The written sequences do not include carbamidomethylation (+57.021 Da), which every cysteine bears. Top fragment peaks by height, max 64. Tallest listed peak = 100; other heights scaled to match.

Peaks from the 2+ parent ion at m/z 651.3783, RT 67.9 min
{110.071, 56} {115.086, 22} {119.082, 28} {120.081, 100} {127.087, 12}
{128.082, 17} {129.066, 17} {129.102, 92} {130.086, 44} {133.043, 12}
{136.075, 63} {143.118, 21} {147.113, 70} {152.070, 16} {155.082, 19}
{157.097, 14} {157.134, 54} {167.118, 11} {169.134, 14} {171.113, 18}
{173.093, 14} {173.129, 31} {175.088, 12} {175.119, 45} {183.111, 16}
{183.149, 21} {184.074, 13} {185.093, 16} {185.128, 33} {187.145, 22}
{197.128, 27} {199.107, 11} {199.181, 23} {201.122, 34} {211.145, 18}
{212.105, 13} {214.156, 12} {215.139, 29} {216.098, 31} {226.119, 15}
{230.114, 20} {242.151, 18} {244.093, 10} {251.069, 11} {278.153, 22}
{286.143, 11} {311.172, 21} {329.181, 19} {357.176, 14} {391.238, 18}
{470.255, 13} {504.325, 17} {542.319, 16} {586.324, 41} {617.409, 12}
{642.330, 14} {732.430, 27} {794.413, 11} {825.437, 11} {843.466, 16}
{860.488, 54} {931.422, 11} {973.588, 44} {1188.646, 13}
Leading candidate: LSQIQDILLMK
Certainty: 99%
PTMs: none
Elemental formula: C58H104N14O17S
Theoretical neutral mass: 1300.7425 Da
Precursor error: -0.3 ppm
Explained intensity: 39%
Cleavages seen: 10 of 10
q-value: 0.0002
Precursor neutral mass: 1300.742 Da
Stretches of unproven order: none
Labelled peaks:
{110.071, 56}[unknown] {115.086, 22}[unknown] {119.082, 28}[unknown] {120.081, 100}[unknown] {127.087, 12}[unknown]
{128.082, 17}[unknown] {129.066, 17}[unknown] {129.102, 92}[y1-H2O] {130.086, 44}[y1-NH3] {133.043, 12}[unknown]
{136.075, 63}[unknown] {143.118, 21}[unknown] {147.113, 70}[y1] {152.070, 16}[unknown] {155.082, 19}[unknown]
{157.097, 14}[unknown] {157.134, 54}[unknown] {167.118, 11}[unknown] {169.134, 14}[unknown] {171.113, 18}[unknown]
{173.093, 14}[unknown] {173.129, 31}[a2] {175.088, 12}[unknown] {175.119, 45}[unknown] {183.111, 16}[b2-H2O]
{183.149, 21}[unknown] {184.074, 13}[unknown] {185.093, 16}[unknown] {185.128, 33}[unknown] {187.145, 22}[unknown]
{197.128, 27}[unknown] {199.107, 11}[unknown] {199.181, 23}[unknown] {201.122, 34}[b2] {211.145, 18}[unknown]
{212.105, 13}[unknown] {214.156, 12}[unknown] {215.139, 29}[unknown] {216.098, 31}[unknown] {226.119, 15}[unknown]
{230.114, 20}[unknown] {242.151, 18}[unknown] {244.093, 10}[unknown] {251.069, 11}[unknown] {278.153, 22}[y2]
{286.143, 11}[unknown] {311.172, 21}[b3-H2O] {329.181, 19}[b3] {357.176, 14}[IQD internal] {391.238, 18}[y3]
{470.255, 13}[unknown] {504.325, 17}[y4] {542.319, 16}[y9-H2O²⁺] {586.324, 41}[y10-NH3²⁺] {617.409, 12}[y5]
{642.330, 14}[unknown] {732.430, 27}[y6] {794.413, 11}[unknown] {825.437, 11}[unknown] {843.466, 16}[y7-NH3]
{860.488, 54}[y7] {931.422, 11}[unknown] {973.588, 44}[y8] {1188.646, 13}[y10]

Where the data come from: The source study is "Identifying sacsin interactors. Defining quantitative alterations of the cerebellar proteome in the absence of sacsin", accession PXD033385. The study covers Homo sapiens and Mus musculus. The sample: strain: C57BL/6; material: cerebellum; genotype: wild type; extract: whole tissue lysate (8 M urea); method: Orbitrap Exploris 480. The peptides come from proteins digested with trypsin. The fragmentation method was HCD.